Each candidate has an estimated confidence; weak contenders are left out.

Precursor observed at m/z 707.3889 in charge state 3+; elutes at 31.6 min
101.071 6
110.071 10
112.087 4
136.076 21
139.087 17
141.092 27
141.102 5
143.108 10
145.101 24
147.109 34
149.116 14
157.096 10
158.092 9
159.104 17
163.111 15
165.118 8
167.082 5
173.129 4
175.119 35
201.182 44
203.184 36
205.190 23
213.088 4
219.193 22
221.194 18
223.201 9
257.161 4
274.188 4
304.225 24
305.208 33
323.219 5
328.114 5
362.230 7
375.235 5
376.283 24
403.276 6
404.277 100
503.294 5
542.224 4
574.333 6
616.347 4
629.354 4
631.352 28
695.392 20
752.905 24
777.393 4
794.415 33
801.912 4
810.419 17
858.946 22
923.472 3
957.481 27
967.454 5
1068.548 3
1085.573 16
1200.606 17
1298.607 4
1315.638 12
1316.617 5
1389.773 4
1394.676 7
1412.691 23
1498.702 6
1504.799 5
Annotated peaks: 175.119 y1 | 274.188 y2 | 375.235 y3 | 503.294 y4 | 574.333 y5 | 631.352 y6 | 794.415 y7 | 957.481 y8 | 1389.773 y9 | 695.392 y9++ | 1504.799 y10 | 752.905 y10++ | 810.419 y11++ | 858.946 y12++ | 404.277 b1 | 158.092 y1-NH3 | 257.161 y2-NH3 | 777.393 y7-NH3 | 801.912 y11-NH3++ | 376.283 a1 | 213.088 int(PN[+0.9840]) | 328.114 int(PN[+0.9840]D) | 923.472 int(PN[+0.9840]DK[+304.2054]Y) | 101.071 imm. Q | 112.087 imm. R-NH3 | 136.076 imm. Y
Plausible peptides:
1. [+304.2054]-VPN[+0.9840]DK[+304.2054]YYGAQTVR (near certain, 99%)
Mods: an iTRAQ 8-plex tag on the N-terminus, deamidation on N3 and an iTRAQ 8-plex tag on K5
Elemental formula: C81[13C]14H150N24[15N]2O28
Precursor error: -3.5 ppm
Share of listed intensity explained: 44%
Cleavages seen: 12 of 12
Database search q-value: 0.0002
Order not shown by the fragments: none

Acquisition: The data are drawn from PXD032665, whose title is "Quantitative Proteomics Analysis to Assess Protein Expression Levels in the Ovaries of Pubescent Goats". Species: Capra hircus. Experimental condition: strain: Anhui white goat; material: ovary; itraq mix: prepubertal and pubertal ovaries. The enzyme used for digestion was trypsin. Mass spectrometer used: Q Exactive HF.